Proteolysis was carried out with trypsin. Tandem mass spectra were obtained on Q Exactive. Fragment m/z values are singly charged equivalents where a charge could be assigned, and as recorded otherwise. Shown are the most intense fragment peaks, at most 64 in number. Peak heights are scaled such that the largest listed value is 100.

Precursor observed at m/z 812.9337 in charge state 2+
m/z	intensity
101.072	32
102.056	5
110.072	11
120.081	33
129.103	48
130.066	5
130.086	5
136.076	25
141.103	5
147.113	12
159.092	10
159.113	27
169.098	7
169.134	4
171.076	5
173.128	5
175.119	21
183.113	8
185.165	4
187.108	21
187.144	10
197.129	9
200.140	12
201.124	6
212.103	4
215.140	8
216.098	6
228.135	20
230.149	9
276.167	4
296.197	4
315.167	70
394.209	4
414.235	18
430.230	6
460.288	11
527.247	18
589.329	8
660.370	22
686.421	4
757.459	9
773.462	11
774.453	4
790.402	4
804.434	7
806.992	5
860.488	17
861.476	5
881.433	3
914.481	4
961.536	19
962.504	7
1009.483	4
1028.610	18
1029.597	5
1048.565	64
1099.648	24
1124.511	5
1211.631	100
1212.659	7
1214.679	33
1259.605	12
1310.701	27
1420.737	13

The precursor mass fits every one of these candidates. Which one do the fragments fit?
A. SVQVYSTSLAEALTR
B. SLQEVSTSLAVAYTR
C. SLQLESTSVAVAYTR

A. b and y ions matched in the spectrum: 14 for A, 3 for B and 3 for C.

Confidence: 99%
Labelled peaks:
y1: 175.119
y2: 276.167
y4: 460.288
y5: 589.329
y6: 660.370
y7: 773.462
y8: 860.488
y9: 961.536
y10: 1048.565
y11: 1211.631
y12: 1310.701
b2: 187.108
b3: 315.167
b4: 414.235
y13-H2O: 1420.737
b2-H2O: 169.098
a2: 159.113
SL-CO internal: 173.128
SL-H2O internal: 183.113
LT-CO internal: 187.144
LT-H2O internal: 197.129
VQ-CO internal: 200.140
SL internal: 201.124
LT internal: 215.140
VQ internal: 228.135
immonium Q: 101.072
immonium E: 102.056
immonium Y: 136.076